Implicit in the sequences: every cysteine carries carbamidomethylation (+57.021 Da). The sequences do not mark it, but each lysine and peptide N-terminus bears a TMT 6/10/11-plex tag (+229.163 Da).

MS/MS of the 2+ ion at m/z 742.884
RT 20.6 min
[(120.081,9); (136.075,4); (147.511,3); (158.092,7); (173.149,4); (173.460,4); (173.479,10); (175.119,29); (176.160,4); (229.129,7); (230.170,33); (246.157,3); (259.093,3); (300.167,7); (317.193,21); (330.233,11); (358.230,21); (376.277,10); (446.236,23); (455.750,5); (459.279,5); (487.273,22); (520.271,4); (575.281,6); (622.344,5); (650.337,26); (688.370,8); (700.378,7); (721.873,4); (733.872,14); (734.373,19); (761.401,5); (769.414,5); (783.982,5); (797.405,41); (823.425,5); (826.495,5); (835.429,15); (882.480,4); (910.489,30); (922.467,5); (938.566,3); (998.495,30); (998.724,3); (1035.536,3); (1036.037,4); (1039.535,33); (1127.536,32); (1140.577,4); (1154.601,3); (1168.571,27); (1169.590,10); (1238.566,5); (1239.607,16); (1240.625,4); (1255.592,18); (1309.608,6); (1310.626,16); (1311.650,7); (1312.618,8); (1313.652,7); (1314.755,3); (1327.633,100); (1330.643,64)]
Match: QEYFIEEAAR
Confidence: confident
Elemental formula: C64[13C]4H102N15[15N]O21; Calculated monoisotopic mass: 1483.7510 Da; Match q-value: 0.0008; Observed mass: 1483.753 Da; Order taken from the database: none
Fragment assignments: 175.119 [y1], 246.157 [y2], 317.193 [y3], 446.236 [y4], 575.281 [y5], 688.370 [y6], 835.429 [y7], 998.495 [y8], 1127.536 [y9], 358.230 [b1], 487.273 [b2], 650.337 [b3], 797.405 [b4], 910.489 [b5], 1039.535 [b6], 1168.571 [b7], 1239.607 [b8], 158.092 [y1-NH3], 229.129 [y2-NH3], 300.167 [y3-NH3], 330.233 [a1], 459.279 [a2], 622.344 [a3], 769.414 [a4], 1140.577 [a7], 733.872 [precursor-H2O(2+)], 734.373 [precursor-NH3(2+)], 259.093 [EE internal], 120.081 [F immonium], 136.075 [Y immonium], 230.170 [cleaved tag]

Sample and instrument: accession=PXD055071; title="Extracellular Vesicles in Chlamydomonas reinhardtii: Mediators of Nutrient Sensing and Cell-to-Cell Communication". Sample: Chlamydomonas reinhardtii. Recorded for this sample: material: extracellular vesicles from culture medium. enzyme=trypsin. Spectra from Orbitrap Fusion, fragmentation method HCD.